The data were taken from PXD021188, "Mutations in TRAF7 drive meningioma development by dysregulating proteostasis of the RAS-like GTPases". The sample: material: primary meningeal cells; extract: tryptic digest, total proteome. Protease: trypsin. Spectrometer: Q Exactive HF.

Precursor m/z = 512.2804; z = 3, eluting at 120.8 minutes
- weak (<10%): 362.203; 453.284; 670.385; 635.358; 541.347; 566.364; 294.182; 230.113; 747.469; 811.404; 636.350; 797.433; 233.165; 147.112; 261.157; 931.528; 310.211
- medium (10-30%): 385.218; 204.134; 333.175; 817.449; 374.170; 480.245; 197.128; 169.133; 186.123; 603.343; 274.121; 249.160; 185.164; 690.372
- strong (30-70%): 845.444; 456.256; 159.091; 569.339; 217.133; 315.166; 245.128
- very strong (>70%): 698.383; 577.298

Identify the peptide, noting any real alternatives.
RIDALEFLPFEGK
Match confidence: very high, 99%

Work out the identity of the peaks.
y1	147.112
y2	204.134
y3	333.175
y4	480.245
y5	577.298
y6	690.372
b3	385.218
b4	456.256
b5	569.339
b6	698.383
b7	845.444
y2-H2O	186.123
y3-H2O	315.166
a5	541.347
a6	670.385
a7	817.449
int PF-CO	217.133
int FL-CO	233.165
int PF	245.128
int FL	261.157
int PFE	374.170

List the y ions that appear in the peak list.
y1, y2, y3, y4, y5 and y6.